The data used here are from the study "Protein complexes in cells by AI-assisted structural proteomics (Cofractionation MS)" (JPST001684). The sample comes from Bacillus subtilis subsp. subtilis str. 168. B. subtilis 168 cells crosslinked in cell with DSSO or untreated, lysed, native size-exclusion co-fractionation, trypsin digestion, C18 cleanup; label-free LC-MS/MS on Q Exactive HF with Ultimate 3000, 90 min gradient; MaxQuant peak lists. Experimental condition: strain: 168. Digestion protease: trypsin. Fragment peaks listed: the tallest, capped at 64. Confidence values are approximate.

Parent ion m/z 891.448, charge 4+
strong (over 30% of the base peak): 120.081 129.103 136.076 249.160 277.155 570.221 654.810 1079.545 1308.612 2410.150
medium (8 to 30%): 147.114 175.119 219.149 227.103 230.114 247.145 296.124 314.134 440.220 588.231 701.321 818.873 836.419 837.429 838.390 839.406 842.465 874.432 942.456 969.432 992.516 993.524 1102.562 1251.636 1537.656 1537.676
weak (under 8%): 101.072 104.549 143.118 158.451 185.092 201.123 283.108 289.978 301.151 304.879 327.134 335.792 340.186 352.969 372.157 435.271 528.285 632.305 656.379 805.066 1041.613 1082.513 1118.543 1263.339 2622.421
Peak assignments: y1 +R = 175.119, y5 = 701.321, y6 +H = 838.390, y7 +M = 969.432, y8 +L = 1082.513, y10 +PE = 1308.612, y10++ = 654.810, y12 +ND = 1537.676, y13++ +V = 818.873, y20 = 2410.150, b2 +IY = 277.155, b3 +Y = 440.220, a2 = 249.160, internal PS = 185.092, internal FV-CO = 219.149, internal PE = 227.103, internal TQ = 230.114, internal FV = 247.145, internal ATQ = 301.151, internal YY = 327.134, internal PEL = 340.186, internal PPSFV = 528.285, immonium Q = 101.072, immonium F = 120.081, immonium Y = 136.076
Peptide: IYYATQVSVKPPSFVVFVNDPELMHFSYER - fairly confident
PTMs: none
Chemical formula: C168H244N38O46S
Calculated mass: 3561.7643 Da
Intensity explained: 55%
Bonds covered: 11 of 29
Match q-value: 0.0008
Precursor neutral mass: 3561.763 Da
Order not fixed by the main ion series: I1-Y2, A4-K10, P11-F17, N19-D20, P21-E22, F26-E29